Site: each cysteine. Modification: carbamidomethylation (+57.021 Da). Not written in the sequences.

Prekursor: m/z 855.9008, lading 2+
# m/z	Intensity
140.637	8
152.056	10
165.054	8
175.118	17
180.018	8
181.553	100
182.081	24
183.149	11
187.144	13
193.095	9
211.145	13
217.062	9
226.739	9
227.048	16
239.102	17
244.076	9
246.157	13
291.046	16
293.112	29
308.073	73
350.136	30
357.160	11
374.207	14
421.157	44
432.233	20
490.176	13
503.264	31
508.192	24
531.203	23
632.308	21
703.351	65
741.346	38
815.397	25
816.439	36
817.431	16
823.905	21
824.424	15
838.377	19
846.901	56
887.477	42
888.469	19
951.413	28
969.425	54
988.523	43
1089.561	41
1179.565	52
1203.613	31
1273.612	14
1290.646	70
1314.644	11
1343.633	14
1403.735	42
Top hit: CM(+15.99)LSNTTAIAEAWAR
ID confidence: confident, 99%
Other possibilities: n/a
PTMs: oxidation on M2
Monoisotopic mass: 1709.7865 Da
Error: +0.3 ppm
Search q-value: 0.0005
Observed mass: 1709.787 Da
Termini: one end was not made by the enzyme
Order not shown by the fragments: C1-M2
Explained peaks:
| m/z | ion |
|---|---|
| 308.073 | b(2) |
| 1290.646 | y(12) |
| 703.351 | y(6) |
| 846.901 | precursor-H2O++ |
| 421.157 | b(3) |
| 988.523 | y(9) |
| 887.477 | y(8) |
| 1403.735 | y(13) |
| 1089.561 | y(10) |
| 816.439 | y(7) |
| 1203.613 | y(11) |
| 503.264 | y(4) |
| 508.192 | b(4) |
| 632.308 | y(5) |
| 823.905 | precursor-CH4SO++ |
| 432.233 | y(3) |
| 175.118 | y(1) |
| 1273.612 | y(12)-NH3 |
| 246.157 | y(2) |
| 490.176 | b(4)-H2O |
| 357.160 | b(3)-CH4SO |
| 244.076 | b(2)-CH4SO |

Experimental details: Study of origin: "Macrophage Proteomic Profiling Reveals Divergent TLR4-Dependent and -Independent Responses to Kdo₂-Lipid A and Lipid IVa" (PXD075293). organism=Mus musculus. Sample details: strain: immortalized bone-marrow-derived macrophages (iBMDM); material: cells; genotype: wild type; treatment: Pam3CSK4 priming then transfected Kdo2-lipid A (double stimulation); time: 6 h priming then 24 h transfection. Proteins were subjected to digestion with trypsin. Instrument = LTQ Orbitrap Elite; fragmentation = HCD.